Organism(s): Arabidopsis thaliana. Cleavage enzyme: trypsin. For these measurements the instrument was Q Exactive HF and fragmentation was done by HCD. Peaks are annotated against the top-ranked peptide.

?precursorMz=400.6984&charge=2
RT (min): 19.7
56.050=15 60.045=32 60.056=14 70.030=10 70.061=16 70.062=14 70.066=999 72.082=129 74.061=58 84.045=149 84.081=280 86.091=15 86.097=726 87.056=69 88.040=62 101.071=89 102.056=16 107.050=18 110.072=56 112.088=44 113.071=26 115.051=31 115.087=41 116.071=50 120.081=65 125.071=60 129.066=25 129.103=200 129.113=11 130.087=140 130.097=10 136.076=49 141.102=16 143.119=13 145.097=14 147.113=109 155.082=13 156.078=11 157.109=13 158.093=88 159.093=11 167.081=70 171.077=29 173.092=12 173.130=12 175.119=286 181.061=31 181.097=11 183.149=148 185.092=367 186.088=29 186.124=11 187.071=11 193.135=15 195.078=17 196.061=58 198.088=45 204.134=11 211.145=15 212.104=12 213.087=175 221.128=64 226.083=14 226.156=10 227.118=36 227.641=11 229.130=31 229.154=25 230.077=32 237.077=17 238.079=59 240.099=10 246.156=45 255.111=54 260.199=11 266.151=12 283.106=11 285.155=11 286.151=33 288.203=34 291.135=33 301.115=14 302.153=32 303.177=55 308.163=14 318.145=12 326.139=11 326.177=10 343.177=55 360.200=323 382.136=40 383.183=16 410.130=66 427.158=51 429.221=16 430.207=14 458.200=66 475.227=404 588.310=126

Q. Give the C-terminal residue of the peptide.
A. Residue: arginine (R).

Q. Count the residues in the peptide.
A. Number of residues: 7.

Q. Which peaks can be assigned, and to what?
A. [(175.119, "y1"), (246.156, "y2"), (360.200, "y3"), (475.227, "y4"), (588.310, "y5"), (213.087, "b2"), (157.109, "y1-H2O"), (158.093, "y1-NH3"), (229.130, "y2-NH3"), (343.177, "y3-NH3"), (458.200, "y4-NH3"), (195.078, "b2-H2O"), (308.163, "b3-H2O"), (88.040, "a1"), (185.092, "a2"), (183.149, "internal PL-CO"), (186.088, "internal NA"), (211.145, "internal PL"), (230.077, "internal DN"), (301.115, "internal DNA"), (70.066, "P immonium"), (86.097, "L/I immonium"), (87.056, "N immonium"), (112.088, "R-NH3 immonium"), (129.113, "R immonium")]

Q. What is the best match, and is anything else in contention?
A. DPLDNAR (prob. 95%)

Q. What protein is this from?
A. Uncharacterized protein (At4g21020, A0A654FRA3), residues 50 to 56 (other genes whose proteins hold it: 3).